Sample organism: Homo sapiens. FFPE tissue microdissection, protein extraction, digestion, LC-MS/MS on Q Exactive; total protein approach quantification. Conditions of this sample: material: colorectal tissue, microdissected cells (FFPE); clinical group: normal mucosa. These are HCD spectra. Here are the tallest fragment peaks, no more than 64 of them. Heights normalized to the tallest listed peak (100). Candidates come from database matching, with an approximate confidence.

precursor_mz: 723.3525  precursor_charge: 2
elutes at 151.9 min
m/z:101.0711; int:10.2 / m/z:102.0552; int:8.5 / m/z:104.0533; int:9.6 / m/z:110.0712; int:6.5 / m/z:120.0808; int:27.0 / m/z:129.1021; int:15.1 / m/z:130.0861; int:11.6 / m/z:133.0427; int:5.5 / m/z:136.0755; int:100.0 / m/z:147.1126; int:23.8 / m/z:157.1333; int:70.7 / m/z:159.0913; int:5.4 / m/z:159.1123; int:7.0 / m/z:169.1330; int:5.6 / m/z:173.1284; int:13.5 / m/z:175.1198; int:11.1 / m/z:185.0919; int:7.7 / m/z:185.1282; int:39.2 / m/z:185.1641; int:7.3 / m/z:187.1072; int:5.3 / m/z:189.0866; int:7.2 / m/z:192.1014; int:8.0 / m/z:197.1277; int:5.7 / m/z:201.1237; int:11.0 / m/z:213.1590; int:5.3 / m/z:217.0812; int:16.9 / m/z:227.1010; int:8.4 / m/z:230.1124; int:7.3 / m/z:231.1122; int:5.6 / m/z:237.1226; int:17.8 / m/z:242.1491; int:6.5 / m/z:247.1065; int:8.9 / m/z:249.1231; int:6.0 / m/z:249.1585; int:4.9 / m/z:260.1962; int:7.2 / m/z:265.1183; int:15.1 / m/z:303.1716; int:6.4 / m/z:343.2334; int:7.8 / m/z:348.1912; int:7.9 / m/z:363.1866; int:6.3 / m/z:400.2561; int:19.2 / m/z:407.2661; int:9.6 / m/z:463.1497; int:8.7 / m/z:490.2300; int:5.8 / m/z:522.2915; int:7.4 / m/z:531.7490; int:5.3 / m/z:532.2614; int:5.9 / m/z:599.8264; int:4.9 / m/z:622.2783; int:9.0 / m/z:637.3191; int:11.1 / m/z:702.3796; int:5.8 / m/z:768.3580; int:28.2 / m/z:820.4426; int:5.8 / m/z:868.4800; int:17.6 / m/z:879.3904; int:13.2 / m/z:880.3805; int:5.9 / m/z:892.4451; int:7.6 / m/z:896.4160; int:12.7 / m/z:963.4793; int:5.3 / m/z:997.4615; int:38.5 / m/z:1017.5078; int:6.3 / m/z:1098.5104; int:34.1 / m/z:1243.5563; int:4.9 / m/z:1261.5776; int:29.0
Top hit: AIYTTQMDDFLK [99%]
Modified residues: none
Theoretical neutral mass: 1444.6908 Da
Precursor error: -0.3 ppm
Bonds covered: 10 of 11
Protein's organism: Homo sapiens
Observed mass: 1444.690 Da
Residues the ladder does not order: A1-I2
Matched peaks:
- 101.0711: immonium Q
- 104.0533: immonium M
- 120.0808: immonium F
- 129.1021: y1-H2O
- 130.0861: y1-NH3
- 136.0755: immonium Y
- 147.1126: y1
- 157.1333: a2
- 185.1282: b2
- 230.1124: internal-TQ
- 237.1226: internal-YT-CO
- 247.1065: internal-YT-H2O
- 260.1962: y2
- 265.1183: internal-YT
- 348.1912: b3
- 407.2661: y3
- 490.2300: y8-H2O^2+
- 522.2915: y4
- 637.3191: y5
- 768.3580: y6
- 879.3904: y7-NH3
- 896.4160: y7
- 997.4615: y8
- 1098.5104: y9
- 1243.5563: y10-H2O
- 1261.5776: y10